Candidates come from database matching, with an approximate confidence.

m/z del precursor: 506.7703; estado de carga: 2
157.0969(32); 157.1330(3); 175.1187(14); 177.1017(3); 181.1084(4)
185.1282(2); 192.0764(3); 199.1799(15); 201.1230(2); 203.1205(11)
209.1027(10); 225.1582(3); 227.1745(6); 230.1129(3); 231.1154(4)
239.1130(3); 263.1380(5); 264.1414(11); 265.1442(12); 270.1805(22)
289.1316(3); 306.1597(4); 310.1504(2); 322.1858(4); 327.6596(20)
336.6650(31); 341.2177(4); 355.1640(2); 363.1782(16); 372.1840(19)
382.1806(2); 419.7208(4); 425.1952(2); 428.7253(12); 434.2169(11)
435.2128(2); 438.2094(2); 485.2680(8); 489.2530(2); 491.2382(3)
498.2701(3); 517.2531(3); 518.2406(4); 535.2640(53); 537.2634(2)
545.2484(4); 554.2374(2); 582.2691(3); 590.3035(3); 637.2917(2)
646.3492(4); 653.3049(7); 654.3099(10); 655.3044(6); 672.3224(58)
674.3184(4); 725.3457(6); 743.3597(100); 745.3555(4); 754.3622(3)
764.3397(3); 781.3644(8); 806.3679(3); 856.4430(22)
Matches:
  [+43.0058]-IIAHTQMR: very likely, 90%
Chemical formula: C42H73N15O12S
Backbone bonds with an ion: 7 of 7
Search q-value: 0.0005
Source protein: Large ribosomal subunit protein uL3 (Rpl3, P21531)
Residues: 162-169
Measured neutral mass: 1011.526 Da
Order taken from the database: none
Peak assignments:
  175.1187 y1
  306.1597 y2
  434.2169 y3
  535.2640 y4
  672.3224 y5
  336.6650 y5++
  743.3597 y6
  372.1840 y6++
  856.4430 y7
  428.7253 y7++
  157.0969 b1
  270.1805 b2
  341.2177 b3
  289.1316 y2-NH3
  517.2531 y4-H2O
  518.2406 y4-NH3
  654.3099 y5-H2O
  327.6596 y5-H2O++
  725.3457 y6-H2O
  363.1782 y6-H2O++
  157.1330 internal IA-CO
  181.1084 internal AH-CO
  185.1282 internal IA
  209.1027 internal AH
  230.1129 internal TQ
  239.1130 internal HT
  310.1504 internal AHT
  322.1858 internal IAH
  438.2094 internal AHTQ

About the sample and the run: Material from Rattus norvegicus was analysed. The study asks how the activated GLP-1 receptor in pancreatic beta cells links to mitochondrial remodelling. Anti-FLAG co-immunoprecipitates from rat INS-1 832/3 cells stably expressing SNAP/FLAG-tagged human GLP-1R were analysed by label-free LC-MS/MS to define receptor interactors under vehicle versus brief agonist stimulation. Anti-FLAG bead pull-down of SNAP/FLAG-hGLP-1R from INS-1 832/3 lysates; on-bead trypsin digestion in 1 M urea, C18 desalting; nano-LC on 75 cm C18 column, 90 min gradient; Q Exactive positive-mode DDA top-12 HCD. Sample conditions: material: beta cell line (insulinoma cells); extract: anti-FLAG co-immunoprecipitate, on-bead tryptic digest. Peptides were produced with trypsin as the protease. The fragmentation method was HCD, and the measurements were made on Q Exactive.